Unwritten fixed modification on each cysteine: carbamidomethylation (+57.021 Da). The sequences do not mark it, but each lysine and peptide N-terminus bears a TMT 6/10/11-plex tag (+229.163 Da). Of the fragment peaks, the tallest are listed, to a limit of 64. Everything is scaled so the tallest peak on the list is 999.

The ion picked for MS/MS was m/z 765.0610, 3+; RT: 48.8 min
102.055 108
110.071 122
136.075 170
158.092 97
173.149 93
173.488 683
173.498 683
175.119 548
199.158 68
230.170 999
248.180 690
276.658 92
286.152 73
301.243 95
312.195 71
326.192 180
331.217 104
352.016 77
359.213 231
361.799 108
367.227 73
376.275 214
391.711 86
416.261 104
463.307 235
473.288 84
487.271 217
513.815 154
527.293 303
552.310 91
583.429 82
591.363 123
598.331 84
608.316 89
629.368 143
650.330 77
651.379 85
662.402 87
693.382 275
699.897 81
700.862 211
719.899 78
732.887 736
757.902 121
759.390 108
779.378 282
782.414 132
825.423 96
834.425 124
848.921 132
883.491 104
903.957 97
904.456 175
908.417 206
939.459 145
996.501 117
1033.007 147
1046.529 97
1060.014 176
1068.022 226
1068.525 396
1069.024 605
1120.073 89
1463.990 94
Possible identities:
#1 EQYEEETEAKAE[-18.0106]LQR, probability 0.90
Modifications: dehydration on E12
Theoretical neutral mass: 2292.1639 Da
Error: -1.2 ppm
Intensity explained: 37%
Bond coverage: 10 of 14
Order not fixed by the main ion series: E6-E8, A9-K10, L13-Q14
Peak labels:
175.12	y1
416.26	y3
527.29	y4
598.33	y5
513.82	y7²⁺
693.38	y10²⁺
757.90	y11²⁺
903.96	y13²⁺
359.21	b1
487.27	b2
650.33	b3
779.38	b4
908.42	b5
939.46	b12²⁺
158.09	y1-NH3
286.15	y2-NH3
331.22	a1
759.39	precursor-NH3³⁺
102.06	immonium E
136.08	immonium Y
230.17	intact tag
904.46	y13²⁺+i

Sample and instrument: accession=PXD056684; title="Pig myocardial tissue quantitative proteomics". Source species: Sus scrofa domesticus. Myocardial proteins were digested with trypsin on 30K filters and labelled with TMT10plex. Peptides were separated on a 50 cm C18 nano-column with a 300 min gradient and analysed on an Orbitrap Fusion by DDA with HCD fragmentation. Sample details: strain: Large White; material: myocardial tissue. Digestion: trypsin. Measured on Orbitrap Fusion (HCD).